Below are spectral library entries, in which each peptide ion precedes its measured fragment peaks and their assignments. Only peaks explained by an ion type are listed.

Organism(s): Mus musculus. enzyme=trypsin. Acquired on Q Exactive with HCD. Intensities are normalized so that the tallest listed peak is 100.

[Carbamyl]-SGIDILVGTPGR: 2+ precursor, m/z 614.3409
86.0970 <100.0%> (imm. L/I)
129.1024 <32.6%> (internal-VG-CO)
131.0456 <3.7%> (b(1))
143.1181 <6.7%> (internal-GI-CO)
157.0974 <5.3%> (internal-VG)
170.0563 <6.4%> (b(2)-H2O)
171.1125 <4.3%> (internal-GI)
175.1192 <17.3%> (y(1))
188.0670 <3.9%> (b(2))
201.1239 <6.7%> (internal-ID-CO)
229.1189 <6.3%> (internal-ID)
258.1450 <3.9%> (internal-VGT)
273.1553 <14.5%> (a(3))
286.1392 <17.9%> (internal-GID)
301.1515 <15.0%> (b(3))
312.1666 <12.0%> (y(3)-NH3)
329.1930 <22.0%> (y(3))
416.1772 <37.5%> (b(4))
430.2420 <10.5%> (y(4))
469.2544 <7.2%> (y(5)-H2O)
487.2627 <43.4%> (y(5))
501.2689 <4.4%> (a(5))
529.2600 <15.7%> (b(5))
568.3192 <5.2%> (y(6)-H2O)
586.3315 <33.1%> (y(6))
642.3457 <5.4%> (b(6))
699.4149 <35.6%> (y(7))
812.5034 <7.2%> (y(8))
927.5237 <20.1%> (y(9))
Confidence: highly likely